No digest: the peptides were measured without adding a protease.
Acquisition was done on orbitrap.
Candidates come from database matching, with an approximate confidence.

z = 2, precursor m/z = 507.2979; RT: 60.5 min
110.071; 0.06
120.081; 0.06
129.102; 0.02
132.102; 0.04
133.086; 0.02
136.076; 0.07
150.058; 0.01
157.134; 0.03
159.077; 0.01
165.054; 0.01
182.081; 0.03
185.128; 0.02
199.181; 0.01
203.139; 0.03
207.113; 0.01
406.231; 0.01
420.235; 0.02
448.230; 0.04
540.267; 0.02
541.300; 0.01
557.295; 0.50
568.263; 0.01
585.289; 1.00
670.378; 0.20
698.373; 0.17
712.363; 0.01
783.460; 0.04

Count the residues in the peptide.
Residues: 9.

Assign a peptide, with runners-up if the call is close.
GRSFHILAI (secure)

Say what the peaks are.
132.102 = y1 | 203.139 = y2 | 448.230 = b4 | 585.289 = b5 | 698.373 = b6 | 406.231 = b7++ | 185.128 = y2-H2O | 568.263 = b5-NH3 | 420.235 = a4 | 557.295 = a5 | 670.378 = a6 | 110.071 = imm. H | 120.081 = imm. F

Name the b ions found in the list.
b4, b5, b6 and b7.

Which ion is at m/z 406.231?
The peak at m/z 406.231 is the ion b7++, which here means the first 7 residues (GRSFHIL), charge 2+.

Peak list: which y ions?
y1 and y2.